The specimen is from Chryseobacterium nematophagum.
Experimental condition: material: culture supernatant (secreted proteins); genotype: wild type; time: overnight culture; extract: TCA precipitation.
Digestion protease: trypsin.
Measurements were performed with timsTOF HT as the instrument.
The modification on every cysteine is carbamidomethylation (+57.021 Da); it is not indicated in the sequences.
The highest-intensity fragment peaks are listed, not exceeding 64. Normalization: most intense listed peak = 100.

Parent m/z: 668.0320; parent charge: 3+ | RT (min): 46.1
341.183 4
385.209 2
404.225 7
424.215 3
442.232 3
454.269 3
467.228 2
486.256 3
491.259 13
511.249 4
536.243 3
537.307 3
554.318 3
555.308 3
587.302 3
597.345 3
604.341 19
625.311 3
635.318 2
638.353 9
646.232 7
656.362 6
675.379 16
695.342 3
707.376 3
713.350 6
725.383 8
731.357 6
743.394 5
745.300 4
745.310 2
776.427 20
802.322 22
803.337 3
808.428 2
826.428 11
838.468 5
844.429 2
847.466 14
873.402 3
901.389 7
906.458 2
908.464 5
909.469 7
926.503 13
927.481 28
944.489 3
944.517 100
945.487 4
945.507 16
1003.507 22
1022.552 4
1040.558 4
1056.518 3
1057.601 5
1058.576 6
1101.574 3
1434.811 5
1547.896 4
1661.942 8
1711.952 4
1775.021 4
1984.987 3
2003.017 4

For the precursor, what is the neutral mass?
(m/z − 1.00728) × 3 = 2001.074 Da.

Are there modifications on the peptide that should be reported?
No, there is none to report.

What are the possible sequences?
TTSPVTGSITIPATALSGATR
Probability: 0.99

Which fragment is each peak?
341.183 = internal PATA, 385.209 = internal TSPV, 404.225 = y4, 442.232 = internal PVTGS, 454.269 = internal PATAL, 486.256 = b5, 491.259 = y5, 587.302 = b6, 604.341 = y6, 675.379 = y7, 713.350 = b8-18, 731.357 = b8, 776.427 = y8, 826.428 = b9-18, 847.466 = y9, 926.503 = y10-18, 927.481 = b10-18, 944.517 = y10, 945.487 = b10, 1040.558 = b11-18, 1057.601 = y11, 1058.576 = b11